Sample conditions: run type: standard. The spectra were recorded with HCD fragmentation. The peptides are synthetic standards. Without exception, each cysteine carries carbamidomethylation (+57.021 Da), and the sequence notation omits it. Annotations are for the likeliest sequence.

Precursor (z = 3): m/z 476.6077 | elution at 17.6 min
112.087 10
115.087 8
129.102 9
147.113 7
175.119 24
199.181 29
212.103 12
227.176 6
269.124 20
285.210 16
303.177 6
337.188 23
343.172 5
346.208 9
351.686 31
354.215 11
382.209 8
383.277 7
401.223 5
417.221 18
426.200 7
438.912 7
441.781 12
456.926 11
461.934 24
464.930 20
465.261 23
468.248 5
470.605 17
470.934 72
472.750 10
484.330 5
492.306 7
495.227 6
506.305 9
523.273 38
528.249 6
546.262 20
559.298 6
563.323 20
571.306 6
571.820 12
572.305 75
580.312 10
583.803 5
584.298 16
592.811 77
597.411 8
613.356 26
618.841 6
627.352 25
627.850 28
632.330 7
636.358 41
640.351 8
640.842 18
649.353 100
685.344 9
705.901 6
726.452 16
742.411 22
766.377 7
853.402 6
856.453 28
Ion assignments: y1 at 175.119; y2 at 303.177; y3 at 417.221; y4 at 546.262; y5++ at 351.686; y7++ at 472.750; y8++ at 523.273; y10+++ at 438.912; b2 at 227.176; b3 at 383.277; b4 at 484.330; b5 at 597.411; b6 at 726.452; b7++ at 441.781; b8++ at 506.305; b9++ at 563.323; b10++ at 627.352; y4-H2O at 528.249; y5-NH3 at 685.344; y5-NH3++ at 343.172; y9-NH3++ at 592.811; y10-NH3++ at 649.353; b10-NH3++ at 618.841; a2 at 199.181; parent-H2O+++ at 470.605; parent-NH3+++ at 470.934; Imm-R-NH3 at 112.087; b10++ iso1 at 627.850
Peptide: LLRTLERENQR [confident, 99%]
Mods: none; Chemical formula: C59H106N22O19; Calculated monoisotopic mass: 1426.8005 Da; Neutral mass: 1426.801 Da